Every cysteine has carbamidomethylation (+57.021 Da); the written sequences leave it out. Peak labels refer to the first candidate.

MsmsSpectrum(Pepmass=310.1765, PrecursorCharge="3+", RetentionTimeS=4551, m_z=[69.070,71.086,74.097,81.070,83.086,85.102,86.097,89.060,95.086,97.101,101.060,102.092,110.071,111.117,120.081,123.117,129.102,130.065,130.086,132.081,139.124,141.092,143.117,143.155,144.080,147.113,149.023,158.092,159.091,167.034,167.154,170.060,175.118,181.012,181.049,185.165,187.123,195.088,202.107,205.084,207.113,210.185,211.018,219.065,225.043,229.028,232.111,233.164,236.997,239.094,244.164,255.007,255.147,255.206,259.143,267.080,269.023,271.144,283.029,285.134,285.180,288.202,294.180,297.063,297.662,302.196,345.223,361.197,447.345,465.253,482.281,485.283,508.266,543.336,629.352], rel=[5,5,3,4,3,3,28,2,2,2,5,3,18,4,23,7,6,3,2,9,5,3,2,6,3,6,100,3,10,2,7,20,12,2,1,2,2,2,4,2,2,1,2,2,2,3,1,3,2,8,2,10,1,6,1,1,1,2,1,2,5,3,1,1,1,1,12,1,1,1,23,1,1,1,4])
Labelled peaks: {"imm. L/I": 86.10, "imm. H": 110.07, "imm. F": 120.08, "y1-NH3": 158.09, "imm. W": 159.09, "y1": 175.12, "y2": 288.20, "y3": 345.22, "y4-NH3": 465.25, "y4": 482.28, "y5": 629.35}
Suggested sequence: WLFHGIR
Confidence: confident
Also possible: -
Modifications: none
Chemical formula: C46H65N13O8
Monoisotopic mass: 927.5079 Da
Bond coverage: 5 of 6
Measured neutral mass: 927.508 Da
Order taken from the database: W1-L2

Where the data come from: Organism of origin: Schistosoma mansoni. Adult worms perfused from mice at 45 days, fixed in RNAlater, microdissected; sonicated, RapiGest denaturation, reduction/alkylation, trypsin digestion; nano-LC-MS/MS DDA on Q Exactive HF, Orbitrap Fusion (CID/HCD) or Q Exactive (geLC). Cleaved with trypsin.